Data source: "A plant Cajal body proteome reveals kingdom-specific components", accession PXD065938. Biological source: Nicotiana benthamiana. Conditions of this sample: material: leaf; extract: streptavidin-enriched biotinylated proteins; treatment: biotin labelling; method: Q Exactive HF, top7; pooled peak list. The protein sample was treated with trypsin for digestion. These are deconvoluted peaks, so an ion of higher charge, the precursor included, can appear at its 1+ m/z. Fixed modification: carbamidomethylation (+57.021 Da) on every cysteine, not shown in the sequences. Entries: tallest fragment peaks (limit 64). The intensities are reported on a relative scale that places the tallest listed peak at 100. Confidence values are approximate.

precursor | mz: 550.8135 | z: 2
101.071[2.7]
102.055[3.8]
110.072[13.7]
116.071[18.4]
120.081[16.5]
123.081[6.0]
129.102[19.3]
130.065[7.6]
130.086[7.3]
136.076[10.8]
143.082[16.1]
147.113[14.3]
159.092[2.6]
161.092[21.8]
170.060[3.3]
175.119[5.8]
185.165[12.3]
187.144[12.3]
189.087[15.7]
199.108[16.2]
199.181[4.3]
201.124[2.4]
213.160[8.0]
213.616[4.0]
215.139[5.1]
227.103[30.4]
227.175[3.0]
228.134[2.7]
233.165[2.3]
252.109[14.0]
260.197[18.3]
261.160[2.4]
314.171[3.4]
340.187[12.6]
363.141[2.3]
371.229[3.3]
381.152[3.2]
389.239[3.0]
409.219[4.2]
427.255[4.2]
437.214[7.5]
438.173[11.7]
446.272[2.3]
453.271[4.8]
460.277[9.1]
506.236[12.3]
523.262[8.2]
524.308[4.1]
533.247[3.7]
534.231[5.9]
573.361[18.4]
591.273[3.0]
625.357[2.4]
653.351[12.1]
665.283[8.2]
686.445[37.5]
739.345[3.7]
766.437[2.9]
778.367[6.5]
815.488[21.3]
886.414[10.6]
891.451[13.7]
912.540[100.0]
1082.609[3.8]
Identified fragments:
y1: 147.113
y2: 260.197
y3: 389.239
y4: 460.277
y5: 573.361
y6: 686.445
y7: 815.488
y8: 912.540
b2: 189.087
y1-H2O: 129.102
y1-NH3: 130.086
y3-H2O: 371.229
a2: 161.092
internal TP: 199.108
internal IL-CO: 199.181
internal PE: 227.103
internal IL: 227.175
internal LAE: 314.171
internal PEI: 340.187
internal EILA: 427.255
internal PEIL: 453.271
internal PEILA: 524.308
internal PEILAE: 653.351
imm(E): 102.055
Hits:
1. STPEILAELK, probability 0.99
Modifications: none
Elemental formula: C49H85N11O17
Monoisotopic mass: 1099.6125 Da
Precursor mass error: -0.0 ppm
Intensity explained: 58%
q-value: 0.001
From protein: Uric acid degradation bifunctional protein TTL isoform X1 (LOC104241157, A0A1U7Y547)
Position in protein: 121-130
Neutral mass: 1099.612 Da
Order taken from the database: S1-T2